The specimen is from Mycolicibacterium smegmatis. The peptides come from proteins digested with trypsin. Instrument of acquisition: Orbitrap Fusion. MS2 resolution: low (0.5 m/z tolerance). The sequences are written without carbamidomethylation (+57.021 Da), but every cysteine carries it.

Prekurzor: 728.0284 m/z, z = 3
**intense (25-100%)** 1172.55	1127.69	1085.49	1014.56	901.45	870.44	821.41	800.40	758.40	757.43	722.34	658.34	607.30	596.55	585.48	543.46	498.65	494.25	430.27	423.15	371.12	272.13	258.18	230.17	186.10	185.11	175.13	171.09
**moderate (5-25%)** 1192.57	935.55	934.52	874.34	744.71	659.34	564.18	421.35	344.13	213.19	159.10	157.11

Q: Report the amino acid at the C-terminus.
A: Arginine (R).

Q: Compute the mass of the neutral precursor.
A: Neutral mass = 3 × (m/z − 1.00728) = 2181.063 Da.

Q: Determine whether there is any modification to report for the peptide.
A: Yes. On the peptide: oxidation on M18.

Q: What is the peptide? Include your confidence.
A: VIMQDFTGVPCIVDLATM(ox)R, probability 0.99

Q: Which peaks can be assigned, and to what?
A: 185.11 [a2]; 596.55 [y10(2+)]; 722.34 [y6]; 175.13 [y1]; 821.41 [y7]; 494.25 [y4]; 607.30 [y5]; 423.15 [y3]; 213.19 [b2]; 157.11 [y1-18]; 344.13 [b3]; 934.52 [y8]; 874.34 [b8-18]

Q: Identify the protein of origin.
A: Aconitate hydratase A (acnA, A0QX20), residues 89 to 107.